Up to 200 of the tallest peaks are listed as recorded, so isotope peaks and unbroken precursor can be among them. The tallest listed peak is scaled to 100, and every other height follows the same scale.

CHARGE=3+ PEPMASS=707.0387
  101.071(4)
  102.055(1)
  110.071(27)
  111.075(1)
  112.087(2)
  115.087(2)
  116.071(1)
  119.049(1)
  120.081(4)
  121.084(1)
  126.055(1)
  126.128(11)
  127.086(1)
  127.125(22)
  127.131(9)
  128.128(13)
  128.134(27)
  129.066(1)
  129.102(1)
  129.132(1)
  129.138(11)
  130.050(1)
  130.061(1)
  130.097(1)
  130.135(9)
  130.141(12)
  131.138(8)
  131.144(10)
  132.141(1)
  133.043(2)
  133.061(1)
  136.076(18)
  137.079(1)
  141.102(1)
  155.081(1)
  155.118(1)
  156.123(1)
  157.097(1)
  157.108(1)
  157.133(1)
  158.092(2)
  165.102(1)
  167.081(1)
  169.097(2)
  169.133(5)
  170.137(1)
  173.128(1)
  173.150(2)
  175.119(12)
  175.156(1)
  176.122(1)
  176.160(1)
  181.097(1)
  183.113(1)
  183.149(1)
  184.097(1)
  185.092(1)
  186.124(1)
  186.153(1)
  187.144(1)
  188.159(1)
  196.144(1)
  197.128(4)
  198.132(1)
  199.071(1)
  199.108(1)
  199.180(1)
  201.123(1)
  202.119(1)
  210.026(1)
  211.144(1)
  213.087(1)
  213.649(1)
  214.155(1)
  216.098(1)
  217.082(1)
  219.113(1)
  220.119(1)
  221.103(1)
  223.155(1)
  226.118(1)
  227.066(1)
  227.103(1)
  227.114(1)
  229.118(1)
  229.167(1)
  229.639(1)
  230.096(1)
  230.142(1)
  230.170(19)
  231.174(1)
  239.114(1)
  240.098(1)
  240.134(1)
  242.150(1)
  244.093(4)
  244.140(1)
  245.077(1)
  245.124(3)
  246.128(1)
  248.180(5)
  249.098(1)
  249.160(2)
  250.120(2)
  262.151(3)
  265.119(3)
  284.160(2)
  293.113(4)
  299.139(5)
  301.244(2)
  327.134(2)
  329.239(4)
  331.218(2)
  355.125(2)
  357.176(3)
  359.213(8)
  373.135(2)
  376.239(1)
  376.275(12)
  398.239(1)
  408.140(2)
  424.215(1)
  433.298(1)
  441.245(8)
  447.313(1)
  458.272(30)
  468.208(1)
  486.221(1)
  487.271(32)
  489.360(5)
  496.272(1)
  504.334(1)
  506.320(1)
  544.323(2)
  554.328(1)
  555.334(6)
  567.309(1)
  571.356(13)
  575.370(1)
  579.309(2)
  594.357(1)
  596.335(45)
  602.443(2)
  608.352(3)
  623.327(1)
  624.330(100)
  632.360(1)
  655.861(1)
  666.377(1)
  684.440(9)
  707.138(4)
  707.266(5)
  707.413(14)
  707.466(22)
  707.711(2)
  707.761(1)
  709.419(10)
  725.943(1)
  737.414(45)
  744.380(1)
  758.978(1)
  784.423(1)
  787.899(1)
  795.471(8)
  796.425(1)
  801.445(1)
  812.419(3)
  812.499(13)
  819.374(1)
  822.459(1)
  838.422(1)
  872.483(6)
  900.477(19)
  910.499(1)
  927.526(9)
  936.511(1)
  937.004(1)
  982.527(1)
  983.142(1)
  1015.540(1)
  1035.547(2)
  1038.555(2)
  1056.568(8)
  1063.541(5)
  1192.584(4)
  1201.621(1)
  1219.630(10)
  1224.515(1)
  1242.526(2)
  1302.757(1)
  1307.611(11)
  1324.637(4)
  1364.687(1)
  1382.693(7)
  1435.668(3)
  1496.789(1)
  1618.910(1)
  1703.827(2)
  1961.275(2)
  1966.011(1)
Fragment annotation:
- b_3, 624.330
- b_4, 737.414
- a_3, 596.335
- b_2, 487.271
- y_4, 458.272
- reporter ion, 128.134
- H immonium, 110.071
- reporter ion, 127.125
- b_5, 900.477
- tag ion, 230.170
- Y immonium, 136.076
- reporter ion, 128.128
- y_7, 812.499
- y_5, 571.356
- reporter ion, 130.141
- y_1, 175.119
- reporter ion, 126.128
- reporter ion, 129.138
- b_8, 1307.611
- y_10, 1219.630
- reporter ion, 131.144
- a_4, 709.419
- reporter ion, 127.131
- y_8, 927.526
- reporter ion, 130.135
- y_6, 684.440
- y_4-NH3, 441.245
- reporter ion, 131.138
- b_1, 359.213
- y_9, 1056.568
- y_7-NH3, 795.471
- y_11, 1382.693
- a_5, 872.483
- int YY-CO, 299.139
- int PV-CO, 169.133
- b_6, 1063.541
- Q immonium, 101.071
- int PV, 197.128
- int DQ, 244.093
- int YQ[+0.9840], 293.113
- b_7, 1192.584
- y_2-NH3, 245.124
- b_9, 1435.668
- y_2, 262.151
- int YQ[+0.9840]-CO, 265.119
- int DQL, 357.176
- int YQ[+0.9840]D, 408.140
- y_1-NH3, 158.092
- int YY, 327.134
- int PVS, 284.160
- y_9-H2O, 1038.555
- a_6, 1035.547
- int Q[+0.9840]DQ, 373.135
- R-NH3 immonium, 112.087
- a_1, 331.218
- E immonium, 102.055
- y_4^2, 229.639
- reporter ion, 129.132
- int LP, 211.144
- tag ion M+1, 231.174
- int Q[+0.9840]DQL, 486.221
- int QL, 242.150
- y_7-NH3^2, 398.239
- y_5-NH3, 554.328
- H immonium M+1, 111.075
- Y immonium M+1, 137.079
- y_10-H2O, 1201.621
- int QL-CO, 214.155
- y_1-H2O, 157.108
- y_1 M+1, 176.122
- int LP-CO, 183.149
- y_11-H2O, 1364.687
- y_4^2 M+1, 230.142
- int PV-CO M+1, 170.137
- int Q[+0.9840]D-CO, 217.082
- y_2-NH3 M+1, 246.128
- y_8-NH3, 910.499
- int DQ-CO, 216.098
- int PV M+1, 198.132
- int Q[+0.9840]D, 245.077
- y_2-H2O, 244.140
- reporter ion M+1, 132.141
Leading candidate: [+229.1629]-EQHLYYQ[+0.9840]DQLLPVSR, probability 99%
Monoisotopic mass: 2118.0949 Da | Precursor mass error: -0.3 ppm | Explained intensity: 79% | Precursor neutral mass: 2118.094 Da | Order not shown by the fragments: P12-V13

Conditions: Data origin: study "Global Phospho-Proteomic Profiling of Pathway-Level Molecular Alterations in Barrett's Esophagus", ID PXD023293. Organism of origin: Homo sapiens. Recorded for this sample: material: esophageal biopsy; multiplexed: Barrett's esophagus, paired adjacent normal and non-Barrett's control biopsies. Enzymatic digestion was performed using trypsin. Instrument of acquisition: Q Exactive HF-X. Fragments with a clear isotope pattern were recalculated as singly charged ions.